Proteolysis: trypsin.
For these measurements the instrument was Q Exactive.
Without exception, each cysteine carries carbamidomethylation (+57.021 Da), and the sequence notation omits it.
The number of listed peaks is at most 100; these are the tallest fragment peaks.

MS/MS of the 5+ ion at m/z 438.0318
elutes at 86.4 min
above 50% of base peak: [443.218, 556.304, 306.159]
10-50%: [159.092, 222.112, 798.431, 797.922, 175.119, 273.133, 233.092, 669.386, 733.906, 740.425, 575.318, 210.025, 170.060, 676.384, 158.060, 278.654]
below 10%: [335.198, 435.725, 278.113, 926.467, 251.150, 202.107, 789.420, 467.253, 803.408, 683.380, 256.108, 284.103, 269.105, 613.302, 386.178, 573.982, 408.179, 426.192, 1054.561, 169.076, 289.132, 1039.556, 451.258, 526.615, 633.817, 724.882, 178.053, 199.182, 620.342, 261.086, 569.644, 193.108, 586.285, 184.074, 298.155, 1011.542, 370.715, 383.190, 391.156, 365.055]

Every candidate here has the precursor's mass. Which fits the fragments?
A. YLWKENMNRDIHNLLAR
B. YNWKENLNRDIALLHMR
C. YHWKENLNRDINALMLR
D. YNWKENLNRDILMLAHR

B fits best. b and y ions matched in the spectrum: 1 for A, 14 for B, 1 for C and 7 for D.

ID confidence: confident, 99%
Ion assignments: 159.092 [immonium W], 175.119 [y1], 222.112 [y3(2+)], 251.150 [internal LH], 261.086 [b2-NH3], 269.105 [internal HM], 278.113 [b2], 278.654 [y4(2+)], 289.132 [y2-NH3], 306.159 [y2], 335.198 [y5(2+)], 370.715 [y6(2+)], 386.178 [internal NRD], 426.192 [y3-NH3], 443.218 [y3], 451.258 [y11(3+)], 556.304 [y4], 669.386 [y5], 676.384 [y11(2+)], 740.425 [y6], 789.420 [y13-NH3(2+)], 797.922 [y13(2+)]